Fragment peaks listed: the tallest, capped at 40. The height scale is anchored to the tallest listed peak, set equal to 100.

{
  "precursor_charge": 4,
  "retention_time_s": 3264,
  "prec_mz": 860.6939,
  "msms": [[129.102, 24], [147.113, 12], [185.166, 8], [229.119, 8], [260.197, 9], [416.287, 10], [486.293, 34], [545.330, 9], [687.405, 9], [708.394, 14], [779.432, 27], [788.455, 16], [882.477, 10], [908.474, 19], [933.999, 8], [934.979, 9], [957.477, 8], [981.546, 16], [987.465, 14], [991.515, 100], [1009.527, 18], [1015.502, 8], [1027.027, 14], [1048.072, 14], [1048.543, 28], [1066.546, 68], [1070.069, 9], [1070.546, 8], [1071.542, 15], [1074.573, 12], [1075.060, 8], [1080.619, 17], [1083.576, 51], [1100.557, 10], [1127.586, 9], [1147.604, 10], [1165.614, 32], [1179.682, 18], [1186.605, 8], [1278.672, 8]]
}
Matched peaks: 129.102: y1-H2O | 147.113: y1 | 687.405: y6 | 788.455: y7 | 957.477: b9 | 1070.546: b10
Plausible peptides:
1. GAELKDNQTIMVIDDFKYDINEVTAQVLEK (possible)

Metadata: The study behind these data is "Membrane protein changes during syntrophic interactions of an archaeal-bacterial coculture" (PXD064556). The study's record names Nitratidesulfovibrio vulgaris str. Hildenborough and Methanococcus maripaludis S2. Conditions of this sample: treatment: monoculture; material: whole cells; medium: CCMA medium, anaerobic, 37 °C; time: stationary phase. Digestion: trypsin. Instrument: Orbitrap Exploris 480; fragmentation: HCD.